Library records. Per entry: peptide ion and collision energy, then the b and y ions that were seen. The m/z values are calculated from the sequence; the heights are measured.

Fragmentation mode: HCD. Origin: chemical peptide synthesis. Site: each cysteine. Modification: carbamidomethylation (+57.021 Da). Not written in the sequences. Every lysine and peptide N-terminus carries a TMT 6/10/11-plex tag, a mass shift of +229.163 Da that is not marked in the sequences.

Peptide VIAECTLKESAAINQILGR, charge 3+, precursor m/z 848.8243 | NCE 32
175.119 14 y1
329.239 71 b1
442.323 29 b2
513.360 14 b3
642.402 29 b4
687.415 57 b8++
700.410 14 y6
751.936 57 b9++
764.954 29 y12++
795.452 29 b10++
830.971 43 b11++
866.489 57 b12++
884.531 29 y8
923.031 43 b13++
952.035 29 y15++
955.568 14 y9
980.053 29 b14++
1016.565 29 b7
1042.600 43 y10
1044.082 43 b15++
1052.075 71 y17++
1100.624 29 b16++
1108.617 100 y18++
1171.643 29 y11
1185.677 14 b18++

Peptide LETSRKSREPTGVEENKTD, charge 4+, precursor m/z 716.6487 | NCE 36
134.045 4 y1
235.092 11 y2
343.254 6 b1
408.742 6 b5++
472.297 16 b2
472.961 31 b8+++
515.975 23 b9+++
592.350 14 y3
601.016 8 b12+++
634.039 7 b13+++
677.053 26 b14+++
706.393 100 y4
720.067 22 b15+++
758.081 10 b16+++
764.417 6 y16+++
773.459 6 b9++
798.099 17 y17+++
835.436 21 y5
841.113 5 y18+++
845.926 4 y13++
964.478 9 y6
1120.568 4 y8
1146.121 4 y16++
1318.669 8 y10

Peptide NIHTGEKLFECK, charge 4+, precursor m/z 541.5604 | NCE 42
297.682 29 b3++
344.213 90 b1
348.206 17 b4++
376.276 46 y1
413.580 17 b7+++
441.238 17 b6++
451.275 11 b8+++
457.297 100 b2
536.306 65 y2
543.312 7 b10+++
594.356 15 b3
619.867 6 b7++
641.883 10 y6++
665.349 34 y3
706.405 7 y7++
734.915 20 y8++
785.439 23 y9++
812.417 26 y4
881.468 6 b6
925.501 12 y5

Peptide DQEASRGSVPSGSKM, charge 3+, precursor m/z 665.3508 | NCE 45
345.197 100 b1
418.231 9 y6++
458.738 11 b6++
473.256 40 b2
487.249 7 b7++
507.316 17 y2
530.765 12 b8++
580.299 5 b9++
594.348 10 y3
602.298 71 b3
651.370 24 y4
672.341 8 b11++
673.335 42 b4
696.877 6 y12++
738.402 37 y5
744.368 4 b13++
760.367 24 b5
825.428 9 y14++
835.455 57 y6
916.469 3 b6
934.523 4 y7
973.490 3 b7
1060.522 4 b8
1078.576 3 y9

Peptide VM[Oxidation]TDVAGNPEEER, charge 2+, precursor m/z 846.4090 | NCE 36
175.119 75 y1
304.162 66 y2
329.239 81 b1
433.204 33 y3
476.274 9 b2
562.247 2 y4
577.322 2 b3
659.299 36 y5
692.349 24 b4
773.342 9 y6
791.417 14 b5
830.364 23 y7
862.454 9 b6
901.401 33 y8
919.476 9 b7
1000.469 100 y9
1033.519 24 b8
1115.496 55 y10
1216.544 28 y11
1259.614 2 b10
1363.579 5 y12
1388.656 2 b11
1517.699 2 b12

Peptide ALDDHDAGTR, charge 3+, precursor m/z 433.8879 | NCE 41
175.119 50 y1
276.167 3 y2
301.207 50 b1
328.659 12 y6++
333.188 15 y3
391.206 4 b5++
404.225 100 y4
414.291 27 b2
448.719 13 b6++
519.252 62 y5
529.318 72 b3
644.345 94 b4
656.311 7 y6
886.365 4 y8

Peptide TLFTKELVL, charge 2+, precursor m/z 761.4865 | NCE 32
231.170 1 y2
331.218 10 b1
444.302 10 b2
525.342 8 b5++
589.863 39 b6++
591.370 7 b3
646.405 75 b7++
692.418 3 b4
695.939 100 b8++
830.555 3 y5
931.603 5 y6
1078.671 8 y7
1191.755 6 y8

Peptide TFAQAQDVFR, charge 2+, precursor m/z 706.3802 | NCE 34
175.119 55 y1
322.187 9 y2
331.218 44 b1
421.256 96 y3
478.286 25 b2
536.283 8 y4
549.323 29 b3
664.341 8 y5
677.382 40 b4
735.378 14 y6
748.419 25 b5
863.437 9 y7
876.478 14 b6
934.474 25 y8
991.505 100 b7
1081.542 45 y9
1090.573 22 b8
1237.641 16 b9